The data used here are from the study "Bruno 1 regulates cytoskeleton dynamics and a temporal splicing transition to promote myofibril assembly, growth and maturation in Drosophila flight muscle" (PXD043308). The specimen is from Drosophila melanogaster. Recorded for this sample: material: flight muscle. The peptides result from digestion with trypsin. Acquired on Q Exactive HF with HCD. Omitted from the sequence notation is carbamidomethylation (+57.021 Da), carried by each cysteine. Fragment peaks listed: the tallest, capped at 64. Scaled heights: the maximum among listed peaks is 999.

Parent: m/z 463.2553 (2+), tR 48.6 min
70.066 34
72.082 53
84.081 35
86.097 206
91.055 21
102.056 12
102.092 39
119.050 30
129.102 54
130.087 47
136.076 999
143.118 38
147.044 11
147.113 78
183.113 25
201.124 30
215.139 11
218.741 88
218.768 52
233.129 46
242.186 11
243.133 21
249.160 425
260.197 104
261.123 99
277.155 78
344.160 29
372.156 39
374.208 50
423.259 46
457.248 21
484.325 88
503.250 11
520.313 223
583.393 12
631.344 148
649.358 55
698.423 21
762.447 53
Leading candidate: YLEPYLK, secure, 99%
Modifications: none
Intensity explained: 83%
Peaks accounted for: 147.113 [y1]; 260.197 [y2]; 423.259 [y3]; 520.313 [y4]; 649.358 [y5]; 762.447 [y6]; 277.155 [b2]; 503.250 [b4]; 129.102 [y1-H2O]; 130.087 [y1-NH3]; 242.186 [y2-H2O]; 631.344 [y5-H2O]; 249.160 [a2]; 215.139 [int. LE-CO]; 233.129 [int. PY-CO]; 243.133 [int. LE]; 261.123 [int. PY]; 374.208 [int. PYL]; 70.066 [imm P]; 84.081 [imm K-NH3]; 86.097 [imm L/I]; 102.056 [imm E]; 136.076 [imm Y]